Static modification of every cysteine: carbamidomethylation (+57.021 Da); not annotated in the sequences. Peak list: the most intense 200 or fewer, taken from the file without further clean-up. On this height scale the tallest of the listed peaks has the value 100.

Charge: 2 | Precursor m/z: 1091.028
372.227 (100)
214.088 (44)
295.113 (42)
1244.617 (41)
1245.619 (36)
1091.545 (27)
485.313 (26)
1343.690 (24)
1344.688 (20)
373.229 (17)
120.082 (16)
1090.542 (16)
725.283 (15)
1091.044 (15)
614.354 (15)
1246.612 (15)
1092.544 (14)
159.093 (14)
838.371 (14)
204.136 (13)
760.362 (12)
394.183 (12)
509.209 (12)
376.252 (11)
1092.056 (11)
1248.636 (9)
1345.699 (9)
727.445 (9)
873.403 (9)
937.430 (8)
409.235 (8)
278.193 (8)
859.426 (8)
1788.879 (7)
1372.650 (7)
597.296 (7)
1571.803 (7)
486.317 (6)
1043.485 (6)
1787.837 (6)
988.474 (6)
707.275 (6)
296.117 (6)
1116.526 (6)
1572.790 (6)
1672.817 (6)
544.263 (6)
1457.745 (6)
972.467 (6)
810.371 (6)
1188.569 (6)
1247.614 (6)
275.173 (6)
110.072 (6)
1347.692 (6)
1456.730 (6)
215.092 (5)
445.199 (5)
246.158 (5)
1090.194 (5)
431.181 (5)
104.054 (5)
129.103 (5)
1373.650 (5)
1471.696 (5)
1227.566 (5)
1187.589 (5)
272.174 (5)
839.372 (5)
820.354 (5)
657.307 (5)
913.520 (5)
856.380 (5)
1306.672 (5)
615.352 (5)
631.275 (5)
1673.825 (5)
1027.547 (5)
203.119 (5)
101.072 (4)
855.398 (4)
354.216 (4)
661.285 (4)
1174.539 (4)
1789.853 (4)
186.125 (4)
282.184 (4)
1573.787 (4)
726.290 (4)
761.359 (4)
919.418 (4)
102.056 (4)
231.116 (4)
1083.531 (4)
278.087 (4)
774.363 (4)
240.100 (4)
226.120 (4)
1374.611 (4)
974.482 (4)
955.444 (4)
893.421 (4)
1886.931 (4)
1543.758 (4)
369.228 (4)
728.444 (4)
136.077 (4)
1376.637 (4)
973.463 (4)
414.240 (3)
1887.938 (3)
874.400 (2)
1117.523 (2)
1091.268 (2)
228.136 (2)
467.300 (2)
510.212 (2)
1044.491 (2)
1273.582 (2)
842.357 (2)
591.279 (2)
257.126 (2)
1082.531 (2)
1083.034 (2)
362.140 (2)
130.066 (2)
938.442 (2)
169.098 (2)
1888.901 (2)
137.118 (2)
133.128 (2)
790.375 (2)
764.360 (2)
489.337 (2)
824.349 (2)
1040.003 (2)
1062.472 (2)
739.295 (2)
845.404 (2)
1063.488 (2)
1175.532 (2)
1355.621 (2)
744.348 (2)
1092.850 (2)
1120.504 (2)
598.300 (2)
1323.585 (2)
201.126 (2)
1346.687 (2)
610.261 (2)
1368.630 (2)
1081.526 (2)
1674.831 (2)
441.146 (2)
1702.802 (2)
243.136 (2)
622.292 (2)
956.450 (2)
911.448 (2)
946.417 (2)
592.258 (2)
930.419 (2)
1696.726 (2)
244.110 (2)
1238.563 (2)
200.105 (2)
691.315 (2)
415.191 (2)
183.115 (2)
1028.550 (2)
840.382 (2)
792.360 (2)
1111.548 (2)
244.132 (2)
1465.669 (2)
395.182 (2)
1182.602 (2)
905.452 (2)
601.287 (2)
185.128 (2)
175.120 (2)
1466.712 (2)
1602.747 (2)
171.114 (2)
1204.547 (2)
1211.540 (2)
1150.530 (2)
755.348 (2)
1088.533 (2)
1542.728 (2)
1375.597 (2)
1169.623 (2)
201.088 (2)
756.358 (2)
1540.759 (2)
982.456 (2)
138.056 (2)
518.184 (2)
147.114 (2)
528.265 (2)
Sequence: FM[+15.9949]VDTDIVGCNWLELPAGK
Match confidence: 99%
Also possible: nothing close
PTMs: oxidation on M2; Protein: DNA polymerase delta catalytic subunit (POLD1, P28340); Protein positions: 254-272; Protein's organism: Homo sapiens; Order taken from the database: F1-M2
Interpreted peaks:
102.06,imm(E)
104.05,imm(M)
120.08,imm(F)
129.10,y1-18
147.11,y1
159.09,imm(W)
169.10,PA internal
186.13,y2-18
204.14,y2
226.12,PAG internal
231.12,b2-64
243.14,LE internal
275.17,y3
282.18,LPA internal
295.11,b2
296.12,b2 iso1
354.22,y4-18
362.14,M[+15.9949]VD internal
372.23,y4
373.23,y4 iso1
394.18,b3
395.18,b3 iso1
431.18,VDTD internal
445.20,DTDI internal
485.31,y5
486.32,y5 iso1
509.21,b4
510.21,b4 iso1
518.18,GCNW internal
592.26,b5-18
610.26,b5
614.35,y6
615.35,y6 iso1
661.29,b6-64
707.28,b6-18
725.28,b6
726.29,b6 iso1
727.45,y7
728.44,y7 iso1
810.37,a7
820.35,b7-18
838.37,b7
839.37,b7 iso1
840.38,b7 iso2
913.52,y8
919.42,b8-18
937.43,b8
938.44,b8 iso1
1027.55,y9
1028.55,y9 iso1
1082.53,parent-17^2
1083.03,parent-17^2 iso1
1083.53,parent-17^2 iso2
1187.59,y10
1227.57,y11-17
1244.62,y11
1245.62,y11 iso1
1246.61,y11 iso2
1247.61,y11 iso3
1343.69,y12
1344.69,y12 iso1
1345.70,y12 iso2
1571.80,y14
1672.82,y15
1673.83,y15 iso1
1674.83,y15 iso2
1696.73,b14
1787.84,y16
1886.93,y17
1887.94,y17 iso1
1888.90,b16-18
Probably co-isolated: VAEDLESEGLMAEEVQAVQQQEVYGMMPR [z=3] - b2 171.11, y1 175.12, y2 272.17, y5 591.28, b7 744.35, y8 982.46, b11 1174.54, b13 1374.61

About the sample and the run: The sample analysed here came from Homo sapiens. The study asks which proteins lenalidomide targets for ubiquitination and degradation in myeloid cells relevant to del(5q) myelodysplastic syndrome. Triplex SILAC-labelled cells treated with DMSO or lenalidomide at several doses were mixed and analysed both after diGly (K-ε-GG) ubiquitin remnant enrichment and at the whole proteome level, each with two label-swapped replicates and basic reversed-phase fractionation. Sample details: extract: whole proteome; method: triplex SILAC (light/medium/heavy), basic reversed-phase fractionation, Q Exactive; silac mix: light DMSO, medium lenalidomide 1 uM, heavy lenalidomide 10 uM; fraction: 23. The digesting enzyme was trypsin. Fragmented by HCD.